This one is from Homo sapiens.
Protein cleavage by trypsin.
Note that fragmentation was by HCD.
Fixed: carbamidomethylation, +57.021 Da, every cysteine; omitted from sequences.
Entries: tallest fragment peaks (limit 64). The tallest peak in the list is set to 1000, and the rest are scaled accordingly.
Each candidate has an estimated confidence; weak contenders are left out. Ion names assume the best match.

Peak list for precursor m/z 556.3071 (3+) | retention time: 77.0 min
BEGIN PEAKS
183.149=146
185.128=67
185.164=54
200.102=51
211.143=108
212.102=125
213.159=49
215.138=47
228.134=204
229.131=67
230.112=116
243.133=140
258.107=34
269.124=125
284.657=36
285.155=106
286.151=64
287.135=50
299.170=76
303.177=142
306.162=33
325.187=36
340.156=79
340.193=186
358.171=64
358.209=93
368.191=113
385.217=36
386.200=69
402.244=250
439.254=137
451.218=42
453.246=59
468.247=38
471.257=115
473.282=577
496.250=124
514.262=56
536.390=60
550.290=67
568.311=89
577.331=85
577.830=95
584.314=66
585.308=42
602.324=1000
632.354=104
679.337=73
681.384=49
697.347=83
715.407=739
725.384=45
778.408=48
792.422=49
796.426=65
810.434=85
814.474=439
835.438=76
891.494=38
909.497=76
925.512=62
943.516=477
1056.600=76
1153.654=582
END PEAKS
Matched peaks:
| m/z | ion |
|---|---|
| 303.177 | y2 |
| 402.244 | y3 |
| 473.282 | y4 |
| 602.324 | y5 |
| 715.407 | y6 |
| 358.209 | y6++ |
| 814.474 | y7 |
| 943.516 | y8 |
| 1056.600 | y9 |
| 1153.654 | y10 |
| 577.331 | y10++ |
| 228.134 | b2 |
| 285.155 | b3 |
| 386.200 | b4 |
| 514.262 | b5 |
| 286.151 | y2-NH3 |
| 385.217 | y3-NH3 |
| 584.314 | y5-H2O |
| 925.512 | y8-H2O |
| 632.354 | y11-H2O++ |
| 368.191 | b4-H2O |
| 496.250 | b5-H2O |
| 183.149 | internal PL-CO |
| 185.164 | internal VL-CO |
| 211.143 | internal PL |
| 212.102 | internal TQ-H2O |
| 213.159 | internal VL |
| 215.138 | internal LE-CO |
| 230.112 | internal TQ |
| 243.133 | internal LE |
| 269.124 | internal GTQ-H2O |
| 287.135 | internal GTQ |
| 299.170 | internal AVQ |
| 358.171 | internal AGTQ |
| 439.254 | internal PLEV |
| 468.247 | internal QPLE |
| 681.384 | internal PLEVLE |
| 577.830 | y10++ isotope |
Proposed peptides:
- (carb)-LAGTQPLEVLEAVQR - 99%
Modifications: carbamylation on the N-terminus; Formula: C72H123N21O24; Share of listed intensity explained: 80%; Source protein: Ubiquitin-like modifier-activating enzyme 1 (UBA1, P22314); Species: Homo sapiens; Measured neutral mass: 1665.899 Da